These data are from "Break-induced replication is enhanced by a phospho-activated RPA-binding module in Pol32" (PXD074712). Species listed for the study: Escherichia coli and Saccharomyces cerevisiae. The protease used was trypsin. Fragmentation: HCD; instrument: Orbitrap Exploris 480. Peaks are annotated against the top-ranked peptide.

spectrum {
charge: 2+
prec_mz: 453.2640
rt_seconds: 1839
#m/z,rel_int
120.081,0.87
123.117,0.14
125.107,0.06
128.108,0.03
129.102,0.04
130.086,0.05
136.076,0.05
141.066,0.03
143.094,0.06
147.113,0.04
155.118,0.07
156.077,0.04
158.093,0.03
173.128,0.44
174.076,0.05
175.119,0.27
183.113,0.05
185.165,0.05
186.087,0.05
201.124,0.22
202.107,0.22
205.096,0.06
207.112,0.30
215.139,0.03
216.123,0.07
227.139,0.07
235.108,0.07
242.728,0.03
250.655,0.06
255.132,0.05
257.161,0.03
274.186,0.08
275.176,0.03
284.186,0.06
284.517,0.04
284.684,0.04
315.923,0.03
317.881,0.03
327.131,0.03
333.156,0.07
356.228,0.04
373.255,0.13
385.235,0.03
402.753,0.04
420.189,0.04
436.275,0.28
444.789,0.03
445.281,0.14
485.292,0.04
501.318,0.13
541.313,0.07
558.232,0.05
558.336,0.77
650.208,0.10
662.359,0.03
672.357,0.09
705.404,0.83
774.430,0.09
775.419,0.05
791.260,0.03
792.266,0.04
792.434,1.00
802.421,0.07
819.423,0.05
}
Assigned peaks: 120.081 (imm F), 158.093 (y1-NH3), 173.128 (a2), 175.119 (y1), 183.113 (b2-H2O), 186.087 (internal-GQ), 201.124 (b2), 205.096 (internal-FG), 207.112 (internal-SF-CO), 235.108 (internal-SF), 257.161 (y2-NH3), 274.186 (y2), 333.156 (internal-FGQ), 356.228 (y3-NH3), 373.255 (y3), 420.189 (internal-SFGQ), 501.318 (y4), 541.313 (y5-NH3), 558.336 (y5), 705.404 (y6), 774.430 (y7-H2O), 792.434 (y7)
ID: LSFGQVVR
How sure: 99%
PTMs: none; Monoisotopic mass: 904.5131 Da; Precursor mass error: +0.4 ppm; Cleavages seen: 7 of 7; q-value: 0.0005; Source protein: Phospho-N-acetylmuramoyl-pentapeptide-transferase (mraY, P64258); Residues: 51-58